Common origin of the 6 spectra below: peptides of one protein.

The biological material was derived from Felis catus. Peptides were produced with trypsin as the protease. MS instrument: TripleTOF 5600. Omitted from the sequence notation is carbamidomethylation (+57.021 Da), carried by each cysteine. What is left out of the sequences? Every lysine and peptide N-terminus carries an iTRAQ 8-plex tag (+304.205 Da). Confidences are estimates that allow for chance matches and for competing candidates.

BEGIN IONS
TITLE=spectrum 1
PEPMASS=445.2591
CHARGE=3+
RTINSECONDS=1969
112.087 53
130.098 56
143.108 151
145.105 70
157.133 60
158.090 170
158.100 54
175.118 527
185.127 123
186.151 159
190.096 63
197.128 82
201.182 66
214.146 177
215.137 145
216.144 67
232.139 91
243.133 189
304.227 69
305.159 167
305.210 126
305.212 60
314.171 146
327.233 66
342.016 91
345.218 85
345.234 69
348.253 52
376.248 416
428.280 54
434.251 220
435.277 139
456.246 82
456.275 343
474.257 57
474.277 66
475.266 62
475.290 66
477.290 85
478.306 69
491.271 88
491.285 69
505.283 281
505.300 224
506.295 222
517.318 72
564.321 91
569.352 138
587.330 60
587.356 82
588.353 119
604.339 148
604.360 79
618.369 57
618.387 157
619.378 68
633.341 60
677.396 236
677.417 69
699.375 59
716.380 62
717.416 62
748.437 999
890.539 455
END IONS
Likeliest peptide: AELELELGR
Est. probability: 0.99
Peak assignments: 175.118 y1; 376.248 b1; 505.300 b2; 158.090 y1-NH3; 305.210 whole tag; 232.139 y2; 345.218 y3; 477.290 a2; 587.356 y5; 456.246 y4-H2O; 716.380 y6; 699.375 y6-NH3; 618.369 b3; 474.257 y4; 112.087 immonium R-NH3; 348.253 a1

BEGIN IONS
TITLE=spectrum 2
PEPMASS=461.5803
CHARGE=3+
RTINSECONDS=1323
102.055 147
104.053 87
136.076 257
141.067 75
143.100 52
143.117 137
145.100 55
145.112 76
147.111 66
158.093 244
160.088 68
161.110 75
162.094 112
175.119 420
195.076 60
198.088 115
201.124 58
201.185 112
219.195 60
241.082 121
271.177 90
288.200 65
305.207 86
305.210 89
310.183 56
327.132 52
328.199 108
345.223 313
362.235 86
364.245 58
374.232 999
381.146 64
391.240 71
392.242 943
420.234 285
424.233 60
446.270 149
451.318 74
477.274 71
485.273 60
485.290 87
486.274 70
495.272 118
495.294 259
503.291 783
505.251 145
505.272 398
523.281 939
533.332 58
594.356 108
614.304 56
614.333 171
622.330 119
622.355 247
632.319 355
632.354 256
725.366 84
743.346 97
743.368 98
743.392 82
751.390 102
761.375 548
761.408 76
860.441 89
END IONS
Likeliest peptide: SMVEEGTGLR
Est. probability: 0.90
Peak assignments: 392.242 b1; 523.281 b2; 503.291 y5; 761.375 y7; 175.119 y1; 505.272 b2-H2O; 345.223 y3; 495.294 a2; 622.355 b3; 158.093 y1-NH3; 446.270 y4; 102.055 immonium E; 328.199 y3-NH3; 594.356 a3; 751.390 b4; 743.368 y7-H2O; 271.177 y2-NH3; 305.210 whole tag; 860.441 y8; 104.053 immonium M; 288.200 y2; 485.273 y5-H2O; 364.245 a1

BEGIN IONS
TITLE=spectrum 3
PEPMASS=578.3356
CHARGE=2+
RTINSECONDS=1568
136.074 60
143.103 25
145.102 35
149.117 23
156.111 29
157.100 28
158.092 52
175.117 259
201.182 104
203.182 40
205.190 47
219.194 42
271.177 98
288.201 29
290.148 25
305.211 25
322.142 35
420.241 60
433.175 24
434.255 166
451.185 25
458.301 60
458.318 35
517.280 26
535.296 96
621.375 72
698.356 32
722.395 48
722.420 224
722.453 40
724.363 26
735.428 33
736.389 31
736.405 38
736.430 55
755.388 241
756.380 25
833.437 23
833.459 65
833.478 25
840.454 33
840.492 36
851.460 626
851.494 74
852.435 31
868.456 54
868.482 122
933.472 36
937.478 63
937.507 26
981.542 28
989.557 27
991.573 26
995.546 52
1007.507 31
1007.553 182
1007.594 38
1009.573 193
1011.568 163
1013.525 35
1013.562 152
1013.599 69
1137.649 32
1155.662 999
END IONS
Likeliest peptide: ETYGLLR
Est. probability: 0.99
Peak assignments: 1155.662 precursor; 175.117 y1; 755.388 b4; 722.420 y6; 434.255 b1; 868.482 b5; 271.177 y2-NH3; 535.296 b2; 621.375 y5; 136.074 immonium Y; 458.301 y4; 158.092 y1-NH3; 698.356 b3; 288.201 y2; 981.542 b6; 517.280 b2-H2O; 305.211 whole tag

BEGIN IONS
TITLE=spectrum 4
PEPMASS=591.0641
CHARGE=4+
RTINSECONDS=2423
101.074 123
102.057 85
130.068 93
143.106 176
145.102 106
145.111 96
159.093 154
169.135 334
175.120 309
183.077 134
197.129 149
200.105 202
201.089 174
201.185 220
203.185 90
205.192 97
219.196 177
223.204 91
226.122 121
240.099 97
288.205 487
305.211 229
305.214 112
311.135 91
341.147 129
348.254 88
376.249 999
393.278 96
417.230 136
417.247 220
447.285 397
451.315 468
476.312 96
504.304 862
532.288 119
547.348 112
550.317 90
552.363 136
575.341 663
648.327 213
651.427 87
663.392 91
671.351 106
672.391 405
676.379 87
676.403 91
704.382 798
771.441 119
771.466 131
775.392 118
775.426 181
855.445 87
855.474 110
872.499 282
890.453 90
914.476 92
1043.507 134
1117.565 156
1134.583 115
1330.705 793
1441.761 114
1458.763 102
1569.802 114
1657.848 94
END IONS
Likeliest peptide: AQAEAQQPVFDALRDELR
Est. probability: 0.99
Peak assignments: 376.249 b1; 504.304 b2; 704.382 b4; 1330.705 y11; 575.341 b3; 288.205 y2; 175.120 y1; 872.499 y7; 305.211 whole tag; 417.247 y3; 775.426 b5; 1117.565 y9-NH3; 197.129 internal-PV; 1134.583 y9; 1441.761 y12-NH3; 1569.802 y13-NH3; 547.348 a3; 855.474 y7-NH3; 671.351 y5-NH3; 1458.763 y12; 476.312 a2; 1657.848 y14; 348.254 a1

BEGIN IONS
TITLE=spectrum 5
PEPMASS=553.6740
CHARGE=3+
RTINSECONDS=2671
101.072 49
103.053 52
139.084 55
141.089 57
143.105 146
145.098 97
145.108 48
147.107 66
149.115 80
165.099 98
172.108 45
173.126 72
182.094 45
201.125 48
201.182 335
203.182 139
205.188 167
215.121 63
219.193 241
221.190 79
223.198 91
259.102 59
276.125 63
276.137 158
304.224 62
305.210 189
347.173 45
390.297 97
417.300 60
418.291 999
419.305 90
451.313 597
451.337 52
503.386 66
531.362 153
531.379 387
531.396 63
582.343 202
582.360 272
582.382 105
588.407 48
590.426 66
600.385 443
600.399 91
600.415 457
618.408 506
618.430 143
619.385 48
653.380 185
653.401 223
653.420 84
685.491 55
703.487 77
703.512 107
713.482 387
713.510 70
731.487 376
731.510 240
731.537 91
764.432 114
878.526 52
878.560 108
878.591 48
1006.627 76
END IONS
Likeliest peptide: LISLFQAMK
Est. probability: 0.99
Peak assignments: 418.291 b1; 451.313 y1; 618.408 b3; 531.379 b2; 713.482 b4-H2O; 731.487 b4; 582.360 y2; 653.401 y3; 305.210 whole tag; 764.432 y4-NH3; 878.560 b5; 390.297 a1; 600.399 b3-H2O; 1006.627 b6; 503.386 a2; 590.426 a3; 101.072 immonium Q

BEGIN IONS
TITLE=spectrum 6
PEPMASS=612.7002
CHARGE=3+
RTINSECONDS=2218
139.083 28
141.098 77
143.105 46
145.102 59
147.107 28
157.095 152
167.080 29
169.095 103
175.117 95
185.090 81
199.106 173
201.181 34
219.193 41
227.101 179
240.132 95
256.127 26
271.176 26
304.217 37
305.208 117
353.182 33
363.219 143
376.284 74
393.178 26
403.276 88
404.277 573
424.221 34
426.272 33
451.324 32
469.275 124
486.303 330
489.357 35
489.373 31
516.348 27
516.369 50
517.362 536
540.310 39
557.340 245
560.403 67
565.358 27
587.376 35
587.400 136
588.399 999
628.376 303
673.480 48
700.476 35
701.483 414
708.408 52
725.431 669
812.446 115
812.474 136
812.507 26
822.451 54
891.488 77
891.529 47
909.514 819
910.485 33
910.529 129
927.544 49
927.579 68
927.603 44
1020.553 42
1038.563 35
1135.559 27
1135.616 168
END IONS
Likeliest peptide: VLALPEPSPAAPTLR
Est. probability: 0.99
Peak assignments: 588.399 b3; 909.514 y9; 725.431 y7; 404.277 b1; 517.362 b2; 701.483 b4; 486.303 y4; 628.376 y6; 557.340 y5; 227.101 internal-PE; 199.106 internal-PT; 1135.616 y11; 363.219 y7 2+; 812.474 y8; 469.275 y4-NH3; 169.095 internal-PA; 175.117 y1; 240.132 internal-PAA; 185.090 internal-PS; 891.488 y9-H2O; 376.284 a1; 927.579 b6; 560.403 a3; 708.408 y7-NH3; 1020.553 y10-H2O; 540.310 y5-NH3; 1038.563 y10; 424.221 internal-PSPAA; 353.182 internal-PSPA; 489.373 a2; 167.080 internal-PS-H2O; 271.176 y2-NH3; 256.127 internal-SPA

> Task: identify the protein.
Plectin (PYGM, A0ABI7VTX6).